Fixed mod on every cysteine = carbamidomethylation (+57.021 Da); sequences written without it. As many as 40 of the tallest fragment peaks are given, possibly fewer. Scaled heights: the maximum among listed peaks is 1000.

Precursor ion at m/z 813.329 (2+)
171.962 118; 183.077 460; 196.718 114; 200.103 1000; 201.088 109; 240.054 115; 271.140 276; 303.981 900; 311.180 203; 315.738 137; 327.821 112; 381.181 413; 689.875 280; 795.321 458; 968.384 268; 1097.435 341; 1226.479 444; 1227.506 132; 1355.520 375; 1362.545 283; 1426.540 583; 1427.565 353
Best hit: AQAEEEDEDEVSM(ox)K - good, 90%
PTMs: oxidation on M13
Monoisotopic mass: 1624.6410 Da
Bond coverage: 6 of 13
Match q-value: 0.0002
Protein's organism: Bos taurus
Precursor neutral mass: 1624.643 Da
Fragment assignments:
- 183.08: b2-17
- 200.10: b2
- 201.09: int AE
- 271.14: b3
- 381.18: y3
- 968.38: y8
- 1097.44: y9
- 1226.48: y10
- 1355.52: y11
- 1426.54: y12

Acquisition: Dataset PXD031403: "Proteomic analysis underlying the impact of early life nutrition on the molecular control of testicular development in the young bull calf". The analysed material came from Bos taurus. Sample details: material: testes parenchyma. Cleaved with trypsin. The fragmentation method was HCD, and the measurements were made on Q Exactive.